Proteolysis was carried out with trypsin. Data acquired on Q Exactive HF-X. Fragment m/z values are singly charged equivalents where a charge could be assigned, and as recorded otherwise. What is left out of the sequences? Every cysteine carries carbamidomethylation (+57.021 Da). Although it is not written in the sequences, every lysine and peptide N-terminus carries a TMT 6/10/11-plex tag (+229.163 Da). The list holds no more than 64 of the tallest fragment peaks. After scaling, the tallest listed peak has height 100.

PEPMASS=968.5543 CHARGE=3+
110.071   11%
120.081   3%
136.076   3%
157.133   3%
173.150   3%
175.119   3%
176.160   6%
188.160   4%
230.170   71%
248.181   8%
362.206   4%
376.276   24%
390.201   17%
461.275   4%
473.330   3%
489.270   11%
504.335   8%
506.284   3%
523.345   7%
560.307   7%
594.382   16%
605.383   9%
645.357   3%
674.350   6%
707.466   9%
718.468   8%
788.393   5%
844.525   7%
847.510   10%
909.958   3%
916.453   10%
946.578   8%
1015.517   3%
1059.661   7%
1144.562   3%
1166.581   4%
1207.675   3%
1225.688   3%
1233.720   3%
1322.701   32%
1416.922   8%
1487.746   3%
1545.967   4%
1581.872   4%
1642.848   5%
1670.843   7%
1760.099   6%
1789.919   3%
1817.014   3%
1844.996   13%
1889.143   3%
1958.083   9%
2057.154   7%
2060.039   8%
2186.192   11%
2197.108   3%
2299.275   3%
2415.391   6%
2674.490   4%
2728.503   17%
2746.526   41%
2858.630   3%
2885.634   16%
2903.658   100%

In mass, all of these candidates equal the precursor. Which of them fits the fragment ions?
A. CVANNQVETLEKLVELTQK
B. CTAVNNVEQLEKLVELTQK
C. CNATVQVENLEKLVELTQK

A: CVANNQVETLEKLVELTQK. Matched b and y ions by option: 26 for A, 16 for B and 16 for C.

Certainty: 0.99
Marked peaks:
tag ion: 230.170
a1: 362.206
y1: 376.276
b1: 390.201
a2: 461.275
b2: 489.270
y2: 504.335
b3: 560.307
y3: 605.383
b4: 674.350
y4: 718.468
b5: 788.393
y5: 847.510
b6: 916.453
y6: 946.578
b7: 1015.517
y7: 1059.661
b8: 1144.562
y8: 1416.922
b11: 1487.746
y9: 1545.967
y11: 1760.099
b12: 1844.996
y12: 1889.143
b13: 1958.083
b14: 2057.154
b15: 2186.192
b16: 2299.275
y17: 2415.391
p: 2903.658